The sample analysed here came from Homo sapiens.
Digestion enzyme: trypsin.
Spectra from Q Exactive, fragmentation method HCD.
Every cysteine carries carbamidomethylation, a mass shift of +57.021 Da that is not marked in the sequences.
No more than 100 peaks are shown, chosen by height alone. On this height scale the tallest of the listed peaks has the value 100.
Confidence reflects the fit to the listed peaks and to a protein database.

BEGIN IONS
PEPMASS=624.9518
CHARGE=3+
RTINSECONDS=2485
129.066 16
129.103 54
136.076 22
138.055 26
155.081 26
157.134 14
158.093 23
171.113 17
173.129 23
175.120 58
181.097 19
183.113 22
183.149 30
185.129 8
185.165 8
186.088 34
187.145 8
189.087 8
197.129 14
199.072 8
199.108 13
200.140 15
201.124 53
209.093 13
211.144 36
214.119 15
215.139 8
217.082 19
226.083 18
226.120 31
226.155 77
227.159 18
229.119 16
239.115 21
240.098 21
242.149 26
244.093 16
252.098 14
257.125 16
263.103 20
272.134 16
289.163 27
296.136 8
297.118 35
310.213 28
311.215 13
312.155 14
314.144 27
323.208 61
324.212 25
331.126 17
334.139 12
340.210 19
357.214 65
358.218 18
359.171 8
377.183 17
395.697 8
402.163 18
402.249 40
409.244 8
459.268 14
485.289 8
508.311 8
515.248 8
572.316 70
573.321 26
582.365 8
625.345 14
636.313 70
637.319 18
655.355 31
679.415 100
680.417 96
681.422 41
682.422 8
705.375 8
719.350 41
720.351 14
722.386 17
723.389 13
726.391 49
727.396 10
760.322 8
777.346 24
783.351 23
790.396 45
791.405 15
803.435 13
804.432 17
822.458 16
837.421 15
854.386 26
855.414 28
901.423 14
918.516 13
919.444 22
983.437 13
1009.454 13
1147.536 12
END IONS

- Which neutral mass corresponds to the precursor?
  Applying (m/z − 1.00728) × 3 yields 1871.834 Da.

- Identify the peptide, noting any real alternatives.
  LSENAFDLEAM(ox)SM(ox)LNR (0.99)

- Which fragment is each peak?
  y1-NH3 158.093, a2 173.129, y1 175.120, b2-H2O 183.113, b2 201.124, y2-NH3 272.134, y2 289.163, b3-H2O 312.155, SEN internal 331.126, AFD internal 334.139, SENA internal 402.163, y3 402.249, b5 515.248, y5-CH4SO 572.316, y5-CH4SO+i 573.321, y5 636.313, y5+i 637.319, y6-CH4SO 719.350, y6-CH4SO+i 720.351, b7-NH3 760.322, b7 777.346, y6 783.351, y7-CH4SO 790.396, y7-CH4SO+i 791.405, y7 854.386, y8 983.437

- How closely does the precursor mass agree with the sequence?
  With a calculated m/z of 624.9537, the error comes to -3.1 ppm.

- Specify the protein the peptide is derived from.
  Protein SON (SON, P18583), residues 2237 to 2252.